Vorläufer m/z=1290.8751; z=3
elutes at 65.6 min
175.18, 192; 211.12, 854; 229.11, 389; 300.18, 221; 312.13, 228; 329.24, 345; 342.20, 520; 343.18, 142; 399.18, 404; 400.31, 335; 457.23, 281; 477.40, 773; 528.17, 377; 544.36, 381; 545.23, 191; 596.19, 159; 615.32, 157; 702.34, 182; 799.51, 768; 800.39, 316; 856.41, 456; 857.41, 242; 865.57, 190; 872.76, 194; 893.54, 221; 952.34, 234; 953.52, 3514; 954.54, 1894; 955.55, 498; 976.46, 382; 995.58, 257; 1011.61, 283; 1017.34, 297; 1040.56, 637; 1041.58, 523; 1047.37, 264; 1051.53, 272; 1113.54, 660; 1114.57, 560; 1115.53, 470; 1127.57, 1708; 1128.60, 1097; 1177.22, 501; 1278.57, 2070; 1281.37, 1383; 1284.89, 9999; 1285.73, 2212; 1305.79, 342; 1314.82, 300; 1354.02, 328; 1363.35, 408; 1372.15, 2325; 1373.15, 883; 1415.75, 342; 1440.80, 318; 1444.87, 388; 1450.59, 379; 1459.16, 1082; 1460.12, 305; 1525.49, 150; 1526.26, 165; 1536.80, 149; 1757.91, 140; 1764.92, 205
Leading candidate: (+42.01)-SVLGEYERHCDSINSDFGSESGGCGDSSPGPSASQGPR (99%)
Modifications: acetylation on the N-terminus
Intensity explained: 58%
Protein match: Serine/threonine-protein kinase Nek9 (NEK9, Q8TD19)
Residues: 2-39
Fragment annotation: [(175.18, "y1"), (211.12, "b2-H2O"), (229.11, "b2"), (312.13, "y3-NH3"), (329.24, "y3"), (342.20, "b3"), (399.18, "b4"), (457.23, "y4"), (477.40, "y10^2"), (528.17, "b5"), (544.36, "y5"), (615.32, "y6"), (702.34, "y7"), (799.51, "y8"), (800.39, "y8 13C"), (856.41, "y9"), (857.41, "y9 13C"), (953.52, "y10"), (954.54, "y10 13C"), (976.46, "b8"), (1040.56, "y11"), (1041.58, "y11 13C"), (1127.57, "y12"), (1128.60, "y12 13C"), (1284.89, "parent-H2O^3"), (1450.59, "b28-H2O^2")]

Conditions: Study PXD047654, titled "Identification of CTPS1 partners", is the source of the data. organism=Homo sapiens. Sample details: strain: HEK293T; material: cells; extract: GFP-Trap immunoprecipitate, on-bead tryptic digest. Protease: trypsin. Setup: Orbitrap Fusion, HCD. Expect fragment mass errors of up to 0.5 m/z.